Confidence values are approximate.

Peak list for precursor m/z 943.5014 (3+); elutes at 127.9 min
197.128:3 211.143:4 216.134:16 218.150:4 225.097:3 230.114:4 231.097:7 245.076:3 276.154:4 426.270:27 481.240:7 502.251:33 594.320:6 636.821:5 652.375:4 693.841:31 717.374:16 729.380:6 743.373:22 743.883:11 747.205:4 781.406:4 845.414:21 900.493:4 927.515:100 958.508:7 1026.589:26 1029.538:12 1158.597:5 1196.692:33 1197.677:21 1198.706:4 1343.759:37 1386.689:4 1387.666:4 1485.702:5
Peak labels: {"y2": 276.154, "y4": 502.251, "y6": 717.374, "y8": 927.515, "y9": 1026.589, "y11": 1196.692, "y12": 1343.759, "y16^2": 900.493, "b2": 231.097, "b4": 481.240, "b5": 594.320, "b7": 845.414, "b8": 958.508, "b9": 1029.538, "b10": 1158.597, "b11^2": 636.821, "b12": 1386.689, "b12^2": 693.841, "b13^2": 743.373, "int. VP": 197.128, "int. PL": 211.143, "int. SK": 216.134, "int. PLSK": 426.270}
Ranking:
- TELHLNHLAENNVFGIVPLSKPEEK [99%]
Formula: C127H202N34O39
Calculated mass: 2827.4868 Da
Mass error: -1.6 ppm
Explained intensity: 85%
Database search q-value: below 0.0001
Precursor neutral mass: 2827.482 Da
Order not shown by the fragments: T1-E2, L3-H4, N6-H7, G15-I16, P18-L19, S20-K21, P22-E23, E24-K25

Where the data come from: The sample under study is from Mus musculus. Conditions of this sample: material: whole brain lysate immunoprecipitate; treatment: anti-Gαo IP, GTPγS; dose: 100 µM nucleotide; extract: gel plug in-gel tryptic digest. Peptides were generated by digestion with trypsin. Instrument for these spectra: Q Exactive Plus.